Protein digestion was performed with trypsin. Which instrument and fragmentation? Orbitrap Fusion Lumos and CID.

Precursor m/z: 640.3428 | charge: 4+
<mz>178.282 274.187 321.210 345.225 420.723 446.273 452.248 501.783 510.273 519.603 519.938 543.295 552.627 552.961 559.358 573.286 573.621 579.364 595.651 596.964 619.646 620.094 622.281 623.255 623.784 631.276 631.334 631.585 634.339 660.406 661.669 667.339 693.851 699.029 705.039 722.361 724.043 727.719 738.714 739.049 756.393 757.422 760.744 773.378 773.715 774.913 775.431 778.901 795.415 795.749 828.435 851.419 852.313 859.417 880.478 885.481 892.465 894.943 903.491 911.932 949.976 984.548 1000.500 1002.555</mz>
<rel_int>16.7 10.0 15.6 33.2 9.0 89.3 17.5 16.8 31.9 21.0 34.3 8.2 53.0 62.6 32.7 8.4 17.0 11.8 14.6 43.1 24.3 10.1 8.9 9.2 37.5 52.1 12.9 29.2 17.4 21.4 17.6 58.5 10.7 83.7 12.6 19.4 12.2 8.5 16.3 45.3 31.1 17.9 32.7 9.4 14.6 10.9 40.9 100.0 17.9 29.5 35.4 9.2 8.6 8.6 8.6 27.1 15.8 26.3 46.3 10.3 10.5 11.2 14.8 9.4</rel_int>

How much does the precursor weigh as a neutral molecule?
Result 2557.342 Da; calc: (m/z − 1.00728) × 4.

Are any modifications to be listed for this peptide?
Yes, namely oxidation on M1 and oxidation on M12.

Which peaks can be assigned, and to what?
y2: 274.187
y3: 345.225
y4: 446.273
y8^2: 452.248
y9^2: 501.783
y5: 559.358
y6: 660.406
b12^2: 693.851
b13^2: 722.361
y7-18: 757.422
y7: 775.431
b14^2: 778.901
b15^2: 828.435
y8-18: 885.481
b16^2: 892.465
y8: 903.491
b17^2: 949.976
y9-18: 984.548
b18^2: 1000.500
y9: 1002.555

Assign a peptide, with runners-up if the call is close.
M[Oxidation]IVTPQSNRPVM[Oxidation]GIVQDTLTAVR, very high

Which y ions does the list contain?
y2, y3, y4, y5, y6, y7, y8 and y9.

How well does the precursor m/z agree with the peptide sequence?
The calculated m/z comes out at 640.3412, for an error of +2.5 ppm.

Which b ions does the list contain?
b12, b13, b14, b15, b16, b17 and b18.